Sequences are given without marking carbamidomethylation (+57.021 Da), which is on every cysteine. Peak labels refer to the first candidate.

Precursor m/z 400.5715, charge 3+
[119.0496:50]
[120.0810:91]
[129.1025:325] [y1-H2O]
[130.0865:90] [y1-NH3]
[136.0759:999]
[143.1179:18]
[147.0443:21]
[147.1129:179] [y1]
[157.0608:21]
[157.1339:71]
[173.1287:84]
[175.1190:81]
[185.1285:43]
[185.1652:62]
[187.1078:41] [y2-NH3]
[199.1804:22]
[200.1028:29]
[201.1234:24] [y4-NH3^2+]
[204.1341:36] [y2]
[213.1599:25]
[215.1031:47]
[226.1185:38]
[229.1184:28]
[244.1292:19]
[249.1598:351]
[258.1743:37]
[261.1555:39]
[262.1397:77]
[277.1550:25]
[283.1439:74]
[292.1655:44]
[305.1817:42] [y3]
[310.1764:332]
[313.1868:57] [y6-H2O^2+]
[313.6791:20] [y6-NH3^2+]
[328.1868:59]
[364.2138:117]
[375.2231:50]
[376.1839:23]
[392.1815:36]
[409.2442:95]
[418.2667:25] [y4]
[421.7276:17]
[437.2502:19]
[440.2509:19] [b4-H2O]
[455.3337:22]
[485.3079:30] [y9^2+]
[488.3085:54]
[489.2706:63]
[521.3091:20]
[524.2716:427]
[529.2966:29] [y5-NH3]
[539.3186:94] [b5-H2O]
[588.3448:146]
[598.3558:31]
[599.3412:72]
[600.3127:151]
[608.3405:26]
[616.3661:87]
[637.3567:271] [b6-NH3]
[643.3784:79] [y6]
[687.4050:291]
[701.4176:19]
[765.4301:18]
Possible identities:
* ETVKVPQITGK, probability 99%
Precursor error: +0.4 ppm
Explained intensity: 23%
Backbone bonds with an ion: 6 of 10
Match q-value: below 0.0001
From protein: PASTA domain protein (FUT82_08320, A0A0B7GVH5)
Protein positions: 189-199
Precursor neutral mass: 1198.693 Da
Looks chimeric with: IAQLLDK, charge 2, m/z 400.75; its peaks: 185.1285 is b2, 262.1397 is y2, 375.2231 is y3, 488.3085 is y4, 616.3661 is y5, 687.4050 is y6

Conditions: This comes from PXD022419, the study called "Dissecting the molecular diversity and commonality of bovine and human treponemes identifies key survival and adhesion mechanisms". Sample details: organism: Treponema phagedenis; material: cell pellet. Protease used: trypsin. Tandem mass spectra were obtained on Q Exactive.